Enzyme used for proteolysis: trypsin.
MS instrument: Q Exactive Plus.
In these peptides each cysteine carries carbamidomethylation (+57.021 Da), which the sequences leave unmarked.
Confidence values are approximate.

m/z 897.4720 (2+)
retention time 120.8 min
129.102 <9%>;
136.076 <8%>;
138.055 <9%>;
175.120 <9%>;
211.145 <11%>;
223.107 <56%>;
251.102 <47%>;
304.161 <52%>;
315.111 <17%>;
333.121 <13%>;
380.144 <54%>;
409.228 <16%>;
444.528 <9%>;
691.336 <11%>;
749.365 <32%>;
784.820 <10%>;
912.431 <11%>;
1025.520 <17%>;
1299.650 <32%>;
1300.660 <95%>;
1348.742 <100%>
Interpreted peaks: {"y1 +R": 175.120, "y3 +HP": 409.228, "y6 +PQD": 749.365, "y7 +Y": 912.431, "y8 +L": 1025.520, "y11 +PLL": 1348.742, "b3 +MSN": 333.121, "b3-H2O": 315.111, "Imm-Y": 136.076}
Call: MSNIPLLLYPQDHPR
Match confidence: high
PTMs: none
Formula: C81H128N22O22S
Share of listed intensity explained: 36%
Backbone bonds with an ion: 7 of 14
Observed mass: 1792.929 Da
Peptide ends: one end was not made by the enzyme
Order not fixed by the main ion series: M1-N3, P5-L7, P10-D12, H13-P14